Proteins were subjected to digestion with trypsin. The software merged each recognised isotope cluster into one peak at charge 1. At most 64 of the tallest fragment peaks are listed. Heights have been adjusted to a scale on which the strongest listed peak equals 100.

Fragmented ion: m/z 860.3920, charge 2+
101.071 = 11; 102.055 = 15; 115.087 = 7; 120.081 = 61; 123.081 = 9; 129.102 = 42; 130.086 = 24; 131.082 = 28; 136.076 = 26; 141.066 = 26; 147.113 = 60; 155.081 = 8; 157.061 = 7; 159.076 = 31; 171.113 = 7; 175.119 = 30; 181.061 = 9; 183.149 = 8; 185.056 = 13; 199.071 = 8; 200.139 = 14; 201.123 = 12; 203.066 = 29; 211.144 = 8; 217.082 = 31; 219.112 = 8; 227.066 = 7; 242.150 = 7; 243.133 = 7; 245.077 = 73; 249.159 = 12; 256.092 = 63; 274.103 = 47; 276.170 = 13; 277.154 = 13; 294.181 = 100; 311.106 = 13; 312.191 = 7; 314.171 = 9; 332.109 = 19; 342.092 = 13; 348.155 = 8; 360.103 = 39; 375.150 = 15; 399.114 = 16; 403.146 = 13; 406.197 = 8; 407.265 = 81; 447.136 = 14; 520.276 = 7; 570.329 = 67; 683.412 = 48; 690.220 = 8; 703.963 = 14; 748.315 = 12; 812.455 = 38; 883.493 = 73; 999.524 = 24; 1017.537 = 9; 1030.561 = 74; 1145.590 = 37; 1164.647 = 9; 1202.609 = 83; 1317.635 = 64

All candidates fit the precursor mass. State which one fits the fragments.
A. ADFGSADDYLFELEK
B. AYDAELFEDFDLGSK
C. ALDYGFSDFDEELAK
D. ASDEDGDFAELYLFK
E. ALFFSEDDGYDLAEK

D
Counting the matched b and y ions gives 1 for A, 1 for B, 1 for C, 15 for D and 1 for E.

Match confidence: confident, 99%
Marked peaks:
147.113: y(1)
294.181: y(2)
407.265: y(3)
570.329: y(4)
683.412: y(5)
812.455: y(6)
883.493: y(7)
1030.561: y(8)
1145.590: y(9)
1202.609: y(10)
1317.635: y(11)
159.076: b(2)
274.103: b(3)
403.146: b(4)
690.220: b(7)
129.102: y(1)-H2O
130.086: y(1)-NH3
276.170: y(2)-H2O
277.154: y(2)-NH3
141.066: b(2)-H2O
256.092: b(3)-H2O
131.082: a(2)
375.150: a(4)
185.056: internal-SD-H2O
203.066: internal-SD
217.082: internal-DE-CO
219.112: internal-FA
227.066: internal-DE-H2O
243.133: internal-EL
245.077: internal-DE
314.171: internal-AEL
332.109: internal-SDE
342.092: internal-DED-H2O
348.155: internal-FAE
360.103: internal-DED
406.197: internal-ELY
447.136: internal-SDED
102.055: E immonium
120.081: F immonium
136.076: Y immonium